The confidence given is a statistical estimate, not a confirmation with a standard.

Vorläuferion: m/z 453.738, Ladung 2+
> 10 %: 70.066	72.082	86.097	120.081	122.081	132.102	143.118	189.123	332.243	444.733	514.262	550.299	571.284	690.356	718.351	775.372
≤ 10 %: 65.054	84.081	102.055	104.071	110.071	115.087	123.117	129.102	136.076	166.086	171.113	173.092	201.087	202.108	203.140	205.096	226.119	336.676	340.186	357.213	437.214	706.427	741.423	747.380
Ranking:
- RELDGFGL, probability 98%
Molecular formula: C40H63N11O13 | Calculated mass: 905.4607 Da | Share of listed intensity explained: 73% | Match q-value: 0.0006 | Protein match: Cell division cycle protein 23 homolog (CDC23, Q9UJX2) | Location: 165-172 | Protein's organism: Homo sapiens | Order not fixed by the main ion series: R1-D4
Assigned peaks: imm(L/I) 86.097 | imm(E) 102.055 | imm(F) 120.081 | y1 132.102 | y2-H2O 171.113 | y2 189.123 | internal GF 205.096 | p-H2O 2+ 444.733 | b4 514.262 | b5 571.284 | a6 690.356 | b6 718.351 | a7 747.380 | b7 775.372

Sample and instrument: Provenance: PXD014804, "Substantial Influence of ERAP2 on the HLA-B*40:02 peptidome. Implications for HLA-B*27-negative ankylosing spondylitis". In terms of species, the sample is from Homo sapiens. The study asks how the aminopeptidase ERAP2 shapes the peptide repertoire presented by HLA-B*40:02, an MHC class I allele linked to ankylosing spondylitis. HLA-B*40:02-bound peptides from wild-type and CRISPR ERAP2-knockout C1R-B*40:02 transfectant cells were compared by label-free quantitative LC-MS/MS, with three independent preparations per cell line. The sample: strain: HMy2.C1R transfected with HLA-B*40:02; material: B lymphoblastoid cells; extract: HLA class I-bound peptides (W6/32 immunoaffinity, acid elution). The peptides were analyzed without enzymatic digestion. The instrument was Q Exactive, and the fragmentation method was HCD.